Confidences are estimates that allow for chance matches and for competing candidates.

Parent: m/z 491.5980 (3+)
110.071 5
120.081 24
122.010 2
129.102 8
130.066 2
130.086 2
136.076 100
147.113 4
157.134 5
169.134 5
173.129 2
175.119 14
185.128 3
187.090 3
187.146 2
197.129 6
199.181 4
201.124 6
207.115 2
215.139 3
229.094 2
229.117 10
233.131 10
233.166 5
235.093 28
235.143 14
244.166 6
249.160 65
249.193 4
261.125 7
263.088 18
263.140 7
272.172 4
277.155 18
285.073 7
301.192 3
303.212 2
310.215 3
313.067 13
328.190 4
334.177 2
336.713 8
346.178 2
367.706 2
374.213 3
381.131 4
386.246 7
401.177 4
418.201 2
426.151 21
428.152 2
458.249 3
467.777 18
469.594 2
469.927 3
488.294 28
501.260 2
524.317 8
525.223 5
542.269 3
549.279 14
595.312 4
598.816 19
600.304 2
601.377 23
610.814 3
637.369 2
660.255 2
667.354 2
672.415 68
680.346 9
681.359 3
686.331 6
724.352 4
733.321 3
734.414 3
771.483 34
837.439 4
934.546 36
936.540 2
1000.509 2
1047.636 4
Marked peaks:
175.119: y1
303.212: y2
488.294: y4
601.377: y5
301.192: y5++
672.415: y6
336.713: y6++
771.483: y7
386.246: y7++
934.546: y8
467.777: y8++
1047.636: y9
524.317: y9++
598.816: y10++
680.346: y11++
277.155: b2
426.151: b3
249.160: a2
157.134: internal-AI-CO
185.128: internal-AI
235.093: internal-C(mmts)I-CO
235.143: internal-YV-CO
263.088: internal-C(mmts)I
263.140: internal-YV
285.073: internal-YC(mmts)-CO
313.067: internal-YC(mmts)
334.177: internal-YVA
525.223: internal-C(mmts)IYV
136.076: Imm-Y
Assignment: LYC(mmts)IYVAIGQKR
Match confidence: high
Modified residues: methylthio (MMTS) blocking on C3
Formula: C67H109N17O16S2
Precursor error: +2.9 ppm

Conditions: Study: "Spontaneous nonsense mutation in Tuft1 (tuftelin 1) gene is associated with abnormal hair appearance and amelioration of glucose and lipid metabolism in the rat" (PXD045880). The sample derives from Rattus norvegicus. Recorded for this sample: strain: BXH6 recombinant inbred; material: liver; genotype: wild type. Cleaved with trypsin. Instrument and fragmentation method: Orbitrap Exploris 480, HCD.